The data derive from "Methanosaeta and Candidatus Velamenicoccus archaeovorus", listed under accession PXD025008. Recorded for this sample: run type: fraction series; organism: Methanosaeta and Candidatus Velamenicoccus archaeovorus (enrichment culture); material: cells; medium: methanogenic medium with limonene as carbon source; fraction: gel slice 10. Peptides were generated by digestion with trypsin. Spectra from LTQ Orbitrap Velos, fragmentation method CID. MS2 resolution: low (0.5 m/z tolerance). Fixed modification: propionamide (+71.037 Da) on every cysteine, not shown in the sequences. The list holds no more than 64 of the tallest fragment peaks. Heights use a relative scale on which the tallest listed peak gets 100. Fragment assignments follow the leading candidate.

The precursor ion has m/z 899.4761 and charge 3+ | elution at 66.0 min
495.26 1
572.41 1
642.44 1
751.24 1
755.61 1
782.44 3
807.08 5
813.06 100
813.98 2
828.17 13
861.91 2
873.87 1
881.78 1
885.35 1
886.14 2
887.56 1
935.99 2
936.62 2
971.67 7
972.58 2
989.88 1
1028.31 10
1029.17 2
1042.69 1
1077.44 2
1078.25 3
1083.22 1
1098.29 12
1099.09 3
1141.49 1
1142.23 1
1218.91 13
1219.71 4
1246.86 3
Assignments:
* 828.17 = y15++
* 971.67 = y18++ +ATD
* 1028.31 = y19++ +I
* 1218.91 = y23++
* 813.06 = y23+++
Ranked matches:
1) LFPGQVIATDPGIEN[Deamidated]GEDVLIVDRK, medium